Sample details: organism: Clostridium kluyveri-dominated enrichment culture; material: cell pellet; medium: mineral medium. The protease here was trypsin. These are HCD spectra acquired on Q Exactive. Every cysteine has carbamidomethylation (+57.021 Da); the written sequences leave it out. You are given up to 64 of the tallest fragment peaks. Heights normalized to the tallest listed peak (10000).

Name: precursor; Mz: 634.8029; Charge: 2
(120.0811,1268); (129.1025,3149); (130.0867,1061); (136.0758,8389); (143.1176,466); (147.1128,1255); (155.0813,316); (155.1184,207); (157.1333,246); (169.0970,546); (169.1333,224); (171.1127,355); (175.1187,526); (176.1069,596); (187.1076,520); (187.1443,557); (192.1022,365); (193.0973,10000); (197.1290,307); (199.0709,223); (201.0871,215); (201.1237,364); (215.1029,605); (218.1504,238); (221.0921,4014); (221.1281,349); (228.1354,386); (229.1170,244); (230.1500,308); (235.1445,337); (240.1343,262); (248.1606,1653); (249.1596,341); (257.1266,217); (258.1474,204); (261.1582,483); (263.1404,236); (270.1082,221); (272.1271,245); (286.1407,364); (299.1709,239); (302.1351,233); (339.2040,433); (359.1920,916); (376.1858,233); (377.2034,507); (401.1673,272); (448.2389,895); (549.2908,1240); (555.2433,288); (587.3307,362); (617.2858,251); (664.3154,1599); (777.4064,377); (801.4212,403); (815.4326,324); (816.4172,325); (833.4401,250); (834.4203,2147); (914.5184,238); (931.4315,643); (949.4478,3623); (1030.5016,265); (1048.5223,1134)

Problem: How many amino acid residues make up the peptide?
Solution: Its length is 12 residues.

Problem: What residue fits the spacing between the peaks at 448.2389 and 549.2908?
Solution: The distance between the peaks is 101.0519, which fits the residue mass of threonine (T), 101.0477.

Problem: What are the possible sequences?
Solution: GYVDGLN(deam)TAETK
ID confidence: almost certain

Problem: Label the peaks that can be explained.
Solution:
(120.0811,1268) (unknown); (129.1025,3149) (y1-H2O); (130.0867,1061) (y1-NH3); (136.0758,8389) (immonium Y); (143.1176,466) (internal-GL-CO); (147.1128,1255) (y1); (155.0813,316) (unknown); (155.1184,207) (unknown); (157.1333,246) (unknown); (169.0970,546) (unknown); (169.1333,224) (unknown); (171.1127,355) (internal-GL); (175.1187,526) (unknown); (176.1069,596) (unknown); (187.1076,520) (internal-VD-CO); (187.1443,557) (unknown); (192.1022,365) (unknown); (193.0973,10000) (a2); (197.1290,307) (unknown); (199.0709,223) (unknown); (201.0871,215) (internal-AE); (201.1237,364) (internal-LN(deam)-CO); (215.1029,605) (internal-VD); (218.1504,238) (unknown); (221.0921,4014) (b2); (221.1281,349) (unknown); (228.1354,386) (unknown); (229.1170,244) (internal-LN(deam)); (230.1500,308) (y2-H2O); (235.1445,337) (internal-YV-CO); (240.1343,262) (unknown); (248.1606,1653) (y2); (249.1596,341) (unknown); (257.1266,217) (unknown); (258.1474,204) (unknown); (261.1582,483) (unknown); (263.1404,236) (internal-YV); (270.1082,221) (unknown); (272.1271,245) (unknown); (286.1407,364) (internal-DGL); (299.1709,239) (unknown); (302.1351,233) (internal-TAE); (339.2040,433) (unknown); (359.1920,916) (y3-H2O); (376.1858,233) (unknown); (377.2034,507) (y3); (401.1673,272) (internal-DGLN(deam)); (448.2389,895) (y4); (549.2908,1240) (y5); (555.2433,288) (unknown); (587.3307,362) (unknown); (617.2858,251) (unknown); (664.3154,1599) (y6); (777.4064,377) (y7); (801.4212,403) (unknown); (815.4326,324) (unknown); (816.4172,325) (y8-H2O); (833.4401,250) (unknown); (834.4203,2147) (y8); (914.5184,238) (unknown); (931.4315,643) (y9-H2O); (949.4478,3623) (y9); (1030.5016,265) (y10-H2O); (1048.5223,1134) (y10)

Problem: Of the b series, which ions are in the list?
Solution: b2.

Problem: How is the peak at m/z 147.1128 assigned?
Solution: For m/z 147.1128, the assignment is y1: the last residue (K), charge 1+.